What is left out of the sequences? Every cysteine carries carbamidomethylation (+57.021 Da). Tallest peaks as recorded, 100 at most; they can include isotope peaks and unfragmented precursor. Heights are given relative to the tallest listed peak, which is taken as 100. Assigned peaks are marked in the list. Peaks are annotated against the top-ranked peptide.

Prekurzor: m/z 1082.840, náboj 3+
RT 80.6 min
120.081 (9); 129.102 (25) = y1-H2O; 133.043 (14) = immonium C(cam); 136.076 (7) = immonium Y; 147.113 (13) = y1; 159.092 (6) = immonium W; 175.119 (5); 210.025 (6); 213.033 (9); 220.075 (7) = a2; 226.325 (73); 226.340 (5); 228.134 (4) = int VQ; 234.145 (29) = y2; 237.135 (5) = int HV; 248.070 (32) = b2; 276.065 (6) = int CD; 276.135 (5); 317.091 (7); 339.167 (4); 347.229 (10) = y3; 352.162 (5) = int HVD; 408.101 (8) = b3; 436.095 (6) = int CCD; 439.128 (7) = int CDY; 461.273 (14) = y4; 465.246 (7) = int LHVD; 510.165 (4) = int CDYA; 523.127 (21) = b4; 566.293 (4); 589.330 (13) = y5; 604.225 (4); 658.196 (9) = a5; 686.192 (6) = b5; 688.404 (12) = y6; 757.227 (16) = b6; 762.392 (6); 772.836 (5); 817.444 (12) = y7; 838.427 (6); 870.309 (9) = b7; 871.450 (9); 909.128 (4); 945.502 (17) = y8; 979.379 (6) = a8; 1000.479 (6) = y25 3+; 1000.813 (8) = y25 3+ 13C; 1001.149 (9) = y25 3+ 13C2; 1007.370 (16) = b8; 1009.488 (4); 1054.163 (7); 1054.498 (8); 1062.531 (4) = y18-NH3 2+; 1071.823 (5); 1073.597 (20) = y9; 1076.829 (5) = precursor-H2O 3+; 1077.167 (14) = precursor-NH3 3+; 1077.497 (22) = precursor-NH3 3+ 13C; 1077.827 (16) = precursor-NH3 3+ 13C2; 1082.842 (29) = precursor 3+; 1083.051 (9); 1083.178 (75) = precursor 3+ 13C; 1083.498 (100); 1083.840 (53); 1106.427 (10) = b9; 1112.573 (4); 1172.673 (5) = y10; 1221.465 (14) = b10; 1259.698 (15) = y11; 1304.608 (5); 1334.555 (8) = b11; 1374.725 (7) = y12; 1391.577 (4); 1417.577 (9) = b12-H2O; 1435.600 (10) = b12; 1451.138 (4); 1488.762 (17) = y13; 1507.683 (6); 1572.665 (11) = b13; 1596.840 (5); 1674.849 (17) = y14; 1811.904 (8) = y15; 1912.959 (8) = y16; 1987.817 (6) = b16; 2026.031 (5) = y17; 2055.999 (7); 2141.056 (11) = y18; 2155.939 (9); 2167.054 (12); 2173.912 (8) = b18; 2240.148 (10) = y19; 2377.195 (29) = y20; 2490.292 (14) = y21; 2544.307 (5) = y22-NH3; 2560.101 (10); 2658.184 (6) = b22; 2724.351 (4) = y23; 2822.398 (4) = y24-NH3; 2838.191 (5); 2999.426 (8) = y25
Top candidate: SCCDYALHVDITHWNDSVKQEVQNLSK
Assignment confidence: 99%
Alternative assignments: none in contention
Formula: C138H212N40O47S2
Calculated mass: 3245.4870 Da
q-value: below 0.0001
Source protein: Dihydropyrimidinase-related protein 3 (Dpysl3, Q62952)
Protein's organism: Rattus norvegicus
Residues whose order the peaks leave open: S1-C2

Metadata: The material is from Rattus norvegicus. Experimental condition: strain: Brown Norway; material: visual cortex. Proteins were cut into peptides with trypsin. Which instrument? Orbitrap Exploris 480.